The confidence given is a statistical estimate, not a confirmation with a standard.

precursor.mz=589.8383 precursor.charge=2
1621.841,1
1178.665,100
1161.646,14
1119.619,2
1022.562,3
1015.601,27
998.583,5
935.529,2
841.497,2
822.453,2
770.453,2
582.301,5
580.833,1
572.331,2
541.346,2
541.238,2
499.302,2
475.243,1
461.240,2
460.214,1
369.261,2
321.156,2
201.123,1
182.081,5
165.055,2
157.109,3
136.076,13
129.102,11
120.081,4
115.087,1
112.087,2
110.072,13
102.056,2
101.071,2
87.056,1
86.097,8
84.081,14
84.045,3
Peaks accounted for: 182.081 is y1 +Y | 822.453 is y7 | 935.529 is y8 +I | 1022.562 is y9 +S | 541.346 is b5 | 770.453 is b7 +TQ | 841.497 is b8 +A | 499.302 is b9++ +R | 321.156 is y2-NH3 | 580.833 is prec-H2O++ | 1178.665 is prec | 84.045 is immonium Q-NH3 | 86.097 is immonium L/I | 101.071 is immonium Q | 112.087 is immonium R-NH3 | 136.076 is immonium Y
Suggested sequence: RSIALTQARY
Reliability: 0.99
Modifications: none; Error: +4.5 ppm; Backbone bonds with an ion: 7 of 9; Source protein: Serine palmitoyltransferase 1 (SPTLC1, O15269); Residues: 422-431; Taxon: Homo sapiens

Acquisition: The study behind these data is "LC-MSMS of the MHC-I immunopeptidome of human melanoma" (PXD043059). The sample comes from Homo sapiens. Recorded for this sample: extract: MHC class I immunoprecipitated peptides. The peptides were analyzed without enzymatic digestion. What were the spectra measured on? orbitrap.